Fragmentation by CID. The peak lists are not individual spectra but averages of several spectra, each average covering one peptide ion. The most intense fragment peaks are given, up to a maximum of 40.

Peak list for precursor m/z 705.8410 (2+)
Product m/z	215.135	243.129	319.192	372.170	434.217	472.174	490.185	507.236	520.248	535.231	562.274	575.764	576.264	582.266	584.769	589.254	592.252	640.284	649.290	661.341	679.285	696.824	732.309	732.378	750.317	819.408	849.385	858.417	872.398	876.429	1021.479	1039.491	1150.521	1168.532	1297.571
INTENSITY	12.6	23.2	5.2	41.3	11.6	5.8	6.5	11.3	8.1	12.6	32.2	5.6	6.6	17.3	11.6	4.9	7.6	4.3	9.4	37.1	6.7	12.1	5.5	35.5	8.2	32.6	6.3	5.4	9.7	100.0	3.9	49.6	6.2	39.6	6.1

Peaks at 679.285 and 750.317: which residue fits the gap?
The peaks are 71.032 apart, matching alanine (A) with residue mass 71.037.

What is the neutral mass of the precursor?
First m/z − 1.00728, then × 2: 1409.667 Da.

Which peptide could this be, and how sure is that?
LEEYGSAVQDATK [99%]

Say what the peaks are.
a(2) (215.14), b(2) (243.13), y(3) (319.19), b(3) (372.17), y(4) (434.22), a(4) (507.24), y(10) 2+ (520.25), b(4) (535.23), y(5) (562.27), y(11)-H2O 2+ (575.76), y(11)-H2O 2+ isotope (576.26), y(11) 2+ (584.77), b(5) (592.25), y(12)-H2O 2+ (640.28), y(12) 2+ (649.29), y(6) (661.34), b(6) (679.29), parent-H2O 2+ (696.82), b(7)-H2O (732.31), y(7) (732.38), b(7) (750.32), y(8) (819.41), b(8) (849.39), y(9)-H2O (858.42), y(9) (876.43), y(10)-H2O (1021.48), y(10) (1039.49), y(11)-H2O (1150.52), y(11) (1168.53), y(12) (1297.57)

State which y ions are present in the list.
y3, y4, y5, y6, y7, y8, y9, y10, y11 and y12.

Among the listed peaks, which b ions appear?
b2, b3, b4, b5, b6, b7 and b8.